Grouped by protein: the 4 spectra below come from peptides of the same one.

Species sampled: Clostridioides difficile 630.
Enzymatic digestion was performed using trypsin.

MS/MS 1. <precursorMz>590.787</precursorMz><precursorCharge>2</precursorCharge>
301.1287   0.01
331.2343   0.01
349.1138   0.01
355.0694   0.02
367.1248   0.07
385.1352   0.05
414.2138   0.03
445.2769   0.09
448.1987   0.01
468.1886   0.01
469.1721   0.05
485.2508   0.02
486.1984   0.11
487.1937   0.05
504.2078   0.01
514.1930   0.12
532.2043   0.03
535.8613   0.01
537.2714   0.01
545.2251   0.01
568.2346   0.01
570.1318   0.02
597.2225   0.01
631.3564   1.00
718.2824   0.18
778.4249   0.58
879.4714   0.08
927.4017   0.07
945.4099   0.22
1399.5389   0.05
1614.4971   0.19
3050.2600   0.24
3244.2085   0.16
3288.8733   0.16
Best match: EGDTFWNIAK
Match probability: 99%
Peak identities: 301.1287 int WN, 331.2343 y3, 385.1352 b4-H2O, 414.2138 int WNI, 445.2769 y4, 448.1987 int FWN, 485.2508 int WNIA, 532.2043 b5-H2O, 631.3564 y5, 718.2824 b6-H2O, 778.4249 y6, 879.4714 y7, 945.4099 b8-H2O

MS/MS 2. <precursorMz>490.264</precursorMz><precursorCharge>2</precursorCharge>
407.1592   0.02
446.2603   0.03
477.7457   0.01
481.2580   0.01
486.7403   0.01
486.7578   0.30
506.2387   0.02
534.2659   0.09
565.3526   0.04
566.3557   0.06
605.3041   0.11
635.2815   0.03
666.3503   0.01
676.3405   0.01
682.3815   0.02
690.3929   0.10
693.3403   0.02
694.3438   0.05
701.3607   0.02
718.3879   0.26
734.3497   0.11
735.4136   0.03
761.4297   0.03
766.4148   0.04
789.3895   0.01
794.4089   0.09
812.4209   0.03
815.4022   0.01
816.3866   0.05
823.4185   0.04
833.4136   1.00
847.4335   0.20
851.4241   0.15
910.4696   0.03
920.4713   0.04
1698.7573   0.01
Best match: RFTEALDK
Match probability: 99%
Peak identities: 446.2603 y4, 481.2580 precursor-H2O++, 534.2659 b4, 605.3041 b5, 690.3929 a6, 701.3607 b6-NH3, 718.3879 b6, 815.4022 b7-H2O, 816.3866 b7-NH3, 823.4185 y7, 833.4136 b7

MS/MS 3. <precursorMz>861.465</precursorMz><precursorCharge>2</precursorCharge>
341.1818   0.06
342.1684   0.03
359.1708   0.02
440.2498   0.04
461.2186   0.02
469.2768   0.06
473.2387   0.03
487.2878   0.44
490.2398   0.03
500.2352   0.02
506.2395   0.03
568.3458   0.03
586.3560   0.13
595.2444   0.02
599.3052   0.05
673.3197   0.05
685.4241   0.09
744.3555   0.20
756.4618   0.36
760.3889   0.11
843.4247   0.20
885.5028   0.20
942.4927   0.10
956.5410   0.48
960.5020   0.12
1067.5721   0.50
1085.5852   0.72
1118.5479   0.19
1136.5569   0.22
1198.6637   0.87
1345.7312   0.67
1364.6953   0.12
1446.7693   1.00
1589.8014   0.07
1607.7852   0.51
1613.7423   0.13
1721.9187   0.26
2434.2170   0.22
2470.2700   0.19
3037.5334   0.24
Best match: FQTFIEAEAVVPDKK
Match probability: 99%
Peak identities: 341.1818 int PDK, 359.1708 b3-H2O, 440.2498 int VPDK, 469.2768 y4-H2O, 487.2878 y4, 506.2395 b4-H2O, 568.3458 y5-H2O, 586.3560 y5, 685.4241 y6, 756.4618 y7, 885.5028 y8, 956.5410 y9, 1067.5721 y10-H2O, 1085.5852 y10, 1118.5479 b10-H2O, 1136.5569 b10, 1198.6637 y11, 1345.7312 y12, 1721.9187 precursor

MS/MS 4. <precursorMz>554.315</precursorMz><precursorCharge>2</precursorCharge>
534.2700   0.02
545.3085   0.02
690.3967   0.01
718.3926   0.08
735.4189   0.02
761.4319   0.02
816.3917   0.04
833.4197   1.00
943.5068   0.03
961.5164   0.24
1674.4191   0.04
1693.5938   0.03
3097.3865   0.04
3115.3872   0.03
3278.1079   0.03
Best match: RFTEALDKK
Match probability: 95%
Peak identities: 534.2700 b4, 545.3085 precursor-H2O++, 690.3967 a6, 718.3926 b6, 816.3917 b7-NH3, 833.4197 b7, 943.5068 b8-H2O, 961.5164 b8

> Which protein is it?
Spore coat protein (sipL, Q181G7).

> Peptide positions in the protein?
FQTFIEAEAVVPDKK (19-33), RFTEALDK (433-440), RFTEALDKK (433-441), EGDTFWNIAK (470-479).

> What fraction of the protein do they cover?
The protein has 516 residues and they cover 34 of them (7%).